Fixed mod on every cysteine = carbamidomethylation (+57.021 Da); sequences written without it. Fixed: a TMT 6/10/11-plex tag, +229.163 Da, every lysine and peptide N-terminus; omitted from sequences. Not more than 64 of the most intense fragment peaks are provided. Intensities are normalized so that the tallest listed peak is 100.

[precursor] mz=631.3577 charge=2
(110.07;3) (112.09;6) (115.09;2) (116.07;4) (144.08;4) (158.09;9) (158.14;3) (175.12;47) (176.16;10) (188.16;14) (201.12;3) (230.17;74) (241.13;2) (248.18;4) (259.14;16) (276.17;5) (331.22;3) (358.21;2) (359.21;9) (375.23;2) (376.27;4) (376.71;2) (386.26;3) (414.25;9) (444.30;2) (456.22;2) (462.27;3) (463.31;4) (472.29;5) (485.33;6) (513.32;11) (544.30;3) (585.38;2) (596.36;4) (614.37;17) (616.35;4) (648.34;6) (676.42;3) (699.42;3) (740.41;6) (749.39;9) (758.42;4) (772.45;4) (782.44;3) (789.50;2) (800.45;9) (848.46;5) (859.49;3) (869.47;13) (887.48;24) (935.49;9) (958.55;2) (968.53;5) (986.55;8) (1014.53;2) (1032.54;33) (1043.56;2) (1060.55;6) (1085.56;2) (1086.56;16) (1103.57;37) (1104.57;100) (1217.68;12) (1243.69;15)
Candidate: PSVTWSVTR [near certain, 99%]
Modifications: only the fixed ones | Chemical formula: C54[13C]4H93N14[15N]O16 | Calculated mass: 1260.7029 Da | Cleavages seen: 8 of 8 | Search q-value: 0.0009 | Species: Nematostella vectensis
Annotation: 112.09: R-NH3 immonium, 158.09: y1-NH3, 175.12: y1, 230.17: tag ion, 259.14: y2-NH3, 276.17: y2, 358.21: y3-NH3, 375.23: y3, 386.26: a2, 414.25: b2, 462.27: y4, 485.33: a3, 513.32: b3, 596.36: b4-H2O, 614.37: b4, 648.34: y5, 749.39: y6, 772.45: a5, 782.44: b5-H2O, 800.45: b5, 848.46: y7, 859.49: a6, 869.47: b6-H2O, 887.48: b6, 935.49: y8, 958.55: a7, 968.53: b7-H2O, 986.55: b7

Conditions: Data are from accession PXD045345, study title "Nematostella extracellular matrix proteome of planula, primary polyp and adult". The sample is from Nematostella vectensis. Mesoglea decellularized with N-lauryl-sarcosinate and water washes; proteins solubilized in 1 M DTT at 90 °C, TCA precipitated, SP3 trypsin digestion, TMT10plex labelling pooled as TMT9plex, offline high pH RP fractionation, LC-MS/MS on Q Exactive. Recorded for this sample: material: decellularized mesoglea (extracellular matrix). The protein sample was treated with trypsin for digestion. For these measurements the instrument was Q Exactive.